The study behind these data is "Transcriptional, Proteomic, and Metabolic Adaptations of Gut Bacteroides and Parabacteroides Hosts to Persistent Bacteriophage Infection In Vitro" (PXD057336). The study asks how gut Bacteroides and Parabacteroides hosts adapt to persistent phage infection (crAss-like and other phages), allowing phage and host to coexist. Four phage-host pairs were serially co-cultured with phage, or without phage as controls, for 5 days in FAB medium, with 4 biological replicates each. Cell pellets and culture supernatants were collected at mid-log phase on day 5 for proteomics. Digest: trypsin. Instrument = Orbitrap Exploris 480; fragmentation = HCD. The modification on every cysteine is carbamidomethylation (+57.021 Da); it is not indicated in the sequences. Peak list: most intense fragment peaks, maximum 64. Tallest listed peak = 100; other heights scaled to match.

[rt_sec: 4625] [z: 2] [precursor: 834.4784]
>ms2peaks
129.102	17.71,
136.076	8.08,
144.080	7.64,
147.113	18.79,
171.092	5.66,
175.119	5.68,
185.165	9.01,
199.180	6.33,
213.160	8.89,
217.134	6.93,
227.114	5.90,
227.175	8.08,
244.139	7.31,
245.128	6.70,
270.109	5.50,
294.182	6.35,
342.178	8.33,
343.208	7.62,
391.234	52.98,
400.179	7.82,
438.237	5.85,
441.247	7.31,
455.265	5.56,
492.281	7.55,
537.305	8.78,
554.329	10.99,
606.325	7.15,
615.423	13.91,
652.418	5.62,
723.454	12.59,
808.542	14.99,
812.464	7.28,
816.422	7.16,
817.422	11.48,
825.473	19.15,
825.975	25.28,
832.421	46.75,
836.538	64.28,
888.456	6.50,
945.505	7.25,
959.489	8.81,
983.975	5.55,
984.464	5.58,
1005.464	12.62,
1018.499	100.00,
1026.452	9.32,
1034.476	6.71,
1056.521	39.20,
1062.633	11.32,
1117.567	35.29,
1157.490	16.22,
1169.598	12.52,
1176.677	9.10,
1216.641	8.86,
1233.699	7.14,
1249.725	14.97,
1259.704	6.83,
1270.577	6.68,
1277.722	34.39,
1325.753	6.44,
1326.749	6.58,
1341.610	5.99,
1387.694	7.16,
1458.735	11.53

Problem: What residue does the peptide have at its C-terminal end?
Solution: Lysine, K.

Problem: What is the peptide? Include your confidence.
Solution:
#1 SRVPVLAIPENTPFK 0.99

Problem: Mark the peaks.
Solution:
129.102 y1-H2O+
147.113 y1+
185.165 int. VL-CO
213.160 int. VL
217.134 int. PF-CO
227.114 b2-NH3+
244.139 b2+
245.128 int. PF
294.182 y2+
343.208 b3+
391.234 y3+
492.281 y4+
606.325 y5+
652.418 b6+
723.454 b7+
808.542 a8+
825.473 prec-H2O++
825.975 prec-H2O++ isotope
832.421 y7+
836.538 b8+
945.505 y8+
1062.633 b10+
1176.677 b11+
1249.725 a12+
1259.704 b12-H2O+
1277.722 b12+
1325.753 y12+
1326.749 y12+ isotope
Probable second peptide in the scan: DGGVAIMSTGFGEGESR, charge 2, m/z 835.38; its peaks: y1+ 175.119, y10+ 1026.452, y11+ 1157.490, y12+ 1270.577, y13+ 1341.610